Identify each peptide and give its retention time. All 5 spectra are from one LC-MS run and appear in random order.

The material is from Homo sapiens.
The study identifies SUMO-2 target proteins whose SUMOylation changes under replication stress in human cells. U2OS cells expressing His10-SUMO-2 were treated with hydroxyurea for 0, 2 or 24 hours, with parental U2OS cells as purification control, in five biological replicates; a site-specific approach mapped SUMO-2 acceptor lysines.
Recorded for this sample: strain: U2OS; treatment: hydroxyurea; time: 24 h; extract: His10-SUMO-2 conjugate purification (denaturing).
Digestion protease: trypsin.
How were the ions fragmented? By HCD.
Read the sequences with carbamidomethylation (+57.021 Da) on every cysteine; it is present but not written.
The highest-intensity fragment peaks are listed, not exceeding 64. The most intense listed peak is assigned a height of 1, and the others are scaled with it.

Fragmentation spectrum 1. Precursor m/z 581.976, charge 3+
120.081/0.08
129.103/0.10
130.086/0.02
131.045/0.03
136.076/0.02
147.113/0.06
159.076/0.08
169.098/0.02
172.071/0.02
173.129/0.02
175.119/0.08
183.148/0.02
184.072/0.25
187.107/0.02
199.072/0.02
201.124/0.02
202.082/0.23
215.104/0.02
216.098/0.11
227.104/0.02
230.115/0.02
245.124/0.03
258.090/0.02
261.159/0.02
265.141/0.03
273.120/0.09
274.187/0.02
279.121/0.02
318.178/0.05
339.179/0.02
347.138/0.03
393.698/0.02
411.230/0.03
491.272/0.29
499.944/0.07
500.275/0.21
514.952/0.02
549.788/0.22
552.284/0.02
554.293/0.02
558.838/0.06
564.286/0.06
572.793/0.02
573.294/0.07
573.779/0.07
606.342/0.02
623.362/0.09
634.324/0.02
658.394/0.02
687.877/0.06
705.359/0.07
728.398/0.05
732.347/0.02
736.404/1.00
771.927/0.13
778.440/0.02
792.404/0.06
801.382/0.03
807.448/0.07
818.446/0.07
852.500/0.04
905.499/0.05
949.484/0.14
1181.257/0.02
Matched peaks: 175.119: y1+, 274.187: y2+, 558.838: y9++, 623.362: y10++, 687.877: y11++, 736.404: y12++, 491.272: y12+++, 771.927: y13++, 514.952: y13+++, 807.448: y14++, 131.045: b1+, 202.082: b2+, 273.120: b3+, 184.072: b2-H2O+, 245.124: a3+, 169.098: int AP, 227.104: int PE
Possible identities:
- [Carbamyl]-SAAPEEPERLPLHVR - 99%
Elution time: 54.1 minutes

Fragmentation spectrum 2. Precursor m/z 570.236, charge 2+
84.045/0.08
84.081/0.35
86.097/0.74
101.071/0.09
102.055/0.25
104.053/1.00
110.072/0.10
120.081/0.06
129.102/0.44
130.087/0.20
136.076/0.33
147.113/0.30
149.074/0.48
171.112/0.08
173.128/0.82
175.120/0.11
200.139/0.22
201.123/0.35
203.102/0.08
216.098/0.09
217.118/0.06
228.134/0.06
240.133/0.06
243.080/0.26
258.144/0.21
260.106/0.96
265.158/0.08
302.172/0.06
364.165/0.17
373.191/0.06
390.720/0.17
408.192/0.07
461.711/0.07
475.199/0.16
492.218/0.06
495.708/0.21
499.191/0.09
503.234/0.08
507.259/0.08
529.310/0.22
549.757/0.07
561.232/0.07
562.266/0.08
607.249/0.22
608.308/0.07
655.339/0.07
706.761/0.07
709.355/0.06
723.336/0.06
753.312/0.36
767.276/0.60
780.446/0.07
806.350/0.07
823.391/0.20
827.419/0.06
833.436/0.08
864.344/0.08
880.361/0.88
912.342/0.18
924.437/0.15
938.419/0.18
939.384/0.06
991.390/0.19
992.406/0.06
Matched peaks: 147.113: y1+, 364.165: y3+, 492.218: y4+, 607.249: y5+, 767.276: y6+, 880.361: y7+, 260.106: b2+, 373.191: b3+, 129.102: y1-H2O+, 130.087: y1-NH3+, 475.199: y4-NH3+, 991.390: y8-NH3+, 495.708: y8-H2O++, 243.080: b2-NH3+, 561.232: prec-H2O++, 84.045: imm. Q-NH3, 84.081: imm. K-NH3, 86.097: imm. L/I, 101.071: imm. Q, 104.053: imm. M
Possible identities:
- MQICDQCGK - 99%
Elution time: 19.1 minutes

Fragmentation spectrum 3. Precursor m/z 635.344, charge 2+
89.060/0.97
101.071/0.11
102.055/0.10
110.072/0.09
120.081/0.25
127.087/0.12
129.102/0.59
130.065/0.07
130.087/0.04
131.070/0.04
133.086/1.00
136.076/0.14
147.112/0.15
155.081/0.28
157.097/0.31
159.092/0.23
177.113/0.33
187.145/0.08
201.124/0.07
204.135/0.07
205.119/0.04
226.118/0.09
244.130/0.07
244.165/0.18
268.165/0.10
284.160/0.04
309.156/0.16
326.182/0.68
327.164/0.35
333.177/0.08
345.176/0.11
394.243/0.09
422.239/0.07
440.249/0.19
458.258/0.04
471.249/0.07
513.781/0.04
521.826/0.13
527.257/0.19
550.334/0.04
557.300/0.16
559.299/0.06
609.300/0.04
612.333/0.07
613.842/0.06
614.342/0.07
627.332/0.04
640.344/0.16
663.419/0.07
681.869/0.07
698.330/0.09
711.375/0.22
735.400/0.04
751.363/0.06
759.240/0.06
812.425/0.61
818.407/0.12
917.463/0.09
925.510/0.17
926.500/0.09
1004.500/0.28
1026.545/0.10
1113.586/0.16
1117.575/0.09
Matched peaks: 147.112: y1+, 204.135: y2+, 333.177: y3+, 527.257: y5+, 640.344: y6+, 711.375: y7+, 812.425: y8+, 925.510: y9+, 1026.545: y10+, 513.781: y10++, 1113.586: y11+, 557.300: y11++, 157.097: b1+, 244.130: b2+, 345.176: b3+, 458.258: b4+, 559.299: b5+, 130.087: y1-NH3+, 226.118: b2-H2O+, 327.164: b3-H2O+, 440.249: b4-H2O+, 612.333: b6-H2O+, 129.102: a1+, 102.055: imm. E, 110.072: imm. H
Possible identities:
- [Carbamyl]-ISTITALGHEGK - 99%
Elution time: 74.5 minutes

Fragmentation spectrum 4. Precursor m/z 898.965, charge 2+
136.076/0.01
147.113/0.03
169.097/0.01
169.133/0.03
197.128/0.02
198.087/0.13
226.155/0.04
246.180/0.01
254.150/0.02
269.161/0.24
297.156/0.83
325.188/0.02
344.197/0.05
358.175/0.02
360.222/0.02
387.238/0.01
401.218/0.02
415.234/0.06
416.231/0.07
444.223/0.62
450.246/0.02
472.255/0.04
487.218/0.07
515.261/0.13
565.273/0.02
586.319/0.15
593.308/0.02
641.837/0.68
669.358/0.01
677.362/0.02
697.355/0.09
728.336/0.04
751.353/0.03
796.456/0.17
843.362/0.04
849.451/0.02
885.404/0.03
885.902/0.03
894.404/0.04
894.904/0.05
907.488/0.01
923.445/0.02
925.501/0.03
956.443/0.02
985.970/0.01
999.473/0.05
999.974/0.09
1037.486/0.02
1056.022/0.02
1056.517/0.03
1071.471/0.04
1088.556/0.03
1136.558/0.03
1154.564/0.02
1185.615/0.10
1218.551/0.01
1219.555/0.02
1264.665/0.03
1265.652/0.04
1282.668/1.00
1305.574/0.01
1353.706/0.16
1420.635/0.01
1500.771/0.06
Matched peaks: 147.113: y1+, 246.180: y2+, 360.222: y3+, 586.319: y5+, 796.456: y7+, 925.501: y8+, 1088.556: y9+, 1185.615: y10+, 593.308: y10++, 1282.668: y11+, 641.837: y11++, 1353.706: y12+, 677.362: y12++, 1500.771: y13+, 198.087: b2+, 297.156: b3+, 444.223: b4+, 515.261: b5+, 907.488: y8-H2O+, 1264.665: y11-H2O+, 269.161: a3+, 416.231: a4+, 169.097: int AP, 169.133: int PV-CO, 197.128: int PV, 344.197: int PVF, 358.175: int PPY, 415.234: int PVFA, 487.218: int PPYE, 697.355: int PPYEPL, 136.076: imm. Y
Possible identities:
- [Carbamyl]-GPVFAPPYEPLPENVK - 99%
Elution time: 97.6 minutes

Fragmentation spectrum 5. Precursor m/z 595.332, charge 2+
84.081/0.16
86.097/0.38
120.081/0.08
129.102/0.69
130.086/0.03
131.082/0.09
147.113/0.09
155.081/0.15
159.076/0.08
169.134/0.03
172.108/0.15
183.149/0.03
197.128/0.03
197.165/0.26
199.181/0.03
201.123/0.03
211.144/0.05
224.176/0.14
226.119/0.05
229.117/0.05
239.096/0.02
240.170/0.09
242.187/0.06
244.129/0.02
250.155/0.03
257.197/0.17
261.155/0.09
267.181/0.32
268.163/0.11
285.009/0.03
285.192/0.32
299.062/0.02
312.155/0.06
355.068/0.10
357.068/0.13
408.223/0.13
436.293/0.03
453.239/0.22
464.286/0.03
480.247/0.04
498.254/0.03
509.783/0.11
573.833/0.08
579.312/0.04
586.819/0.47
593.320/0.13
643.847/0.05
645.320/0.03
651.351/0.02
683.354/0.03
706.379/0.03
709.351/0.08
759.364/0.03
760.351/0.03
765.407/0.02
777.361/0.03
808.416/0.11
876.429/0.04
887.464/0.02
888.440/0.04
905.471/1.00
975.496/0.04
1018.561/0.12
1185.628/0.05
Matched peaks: 147.113: y1+, 261.155: y2+, 408.223: y3+, 709.351: y6+, 808.416: y7+, 905.471: y8+, 453.239: y8++, 1018.561: y9+, 509.783: y9++, 172.108: b1+, 285.192: b2+, 129.102: y1-H2O+, 130.086: y1-NH3+, 244.129: y2-NH3+, 887.464: y8-H2O+, 888.440: y8-NH3+, 267.181: b2-H2O+, 268.163: b2-NH3+, 464.286: b4-NH3+, 579.312: b5-NH3+, 765.407: b7-NH3+, 257.197: a2+, 586.819: prec-NH3++, 169.134: int PV-CO, 183.149: int LP-CO, 197.128: int PV, 211.144: int LP, 312.155: int PVD, 498.254: int PVDSV, 645.320: int PVDSVF, 84.081: imm. K-NH3, 86.097: imm. L/I, 120.081: imm. F
Possible identities:
- [Carbamyl]-KLPVDSVFNK - 99%
Elution time: 68.6 minutes